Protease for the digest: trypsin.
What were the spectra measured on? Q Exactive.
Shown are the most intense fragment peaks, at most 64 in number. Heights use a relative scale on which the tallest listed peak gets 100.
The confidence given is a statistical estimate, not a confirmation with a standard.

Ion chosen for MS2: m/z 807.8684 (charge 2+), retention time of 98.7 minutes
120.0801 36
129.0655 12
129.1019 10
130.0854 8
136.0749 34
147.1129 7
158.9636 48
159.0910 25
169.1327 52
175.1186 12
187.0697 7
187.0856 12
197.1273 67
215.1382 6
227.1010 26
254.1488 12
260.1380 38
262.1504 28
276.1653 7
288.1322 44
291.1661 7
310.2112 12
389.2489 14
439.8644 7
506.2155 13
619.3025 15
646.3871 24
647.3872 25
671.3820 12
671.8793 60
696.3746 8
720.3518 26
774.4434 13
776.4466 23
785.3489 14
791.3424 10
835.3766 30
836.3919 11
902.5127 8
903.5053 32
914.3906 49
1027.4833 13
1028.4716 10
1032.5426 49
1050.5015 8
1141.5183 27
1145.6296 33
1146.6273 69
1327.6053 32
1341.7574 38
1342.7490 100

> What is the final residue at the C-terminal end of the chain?
It is arginine (R).

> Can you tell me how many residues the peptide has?
It contains 12 residues.

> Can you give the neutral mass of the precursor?
In daltons, 1613.722, from (m/z − 1.00728) × 2.

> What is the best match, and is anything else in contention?
#1 TWWNIETHENER - firm

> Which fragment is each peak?
159.09 W immonium | 175.12 y1 | 260.14 a2 | 288.13 b2 | 785.35 y6 | 914.39 y7 | 1027.48 y8 | 1141.52 y9 | 1327.61 y10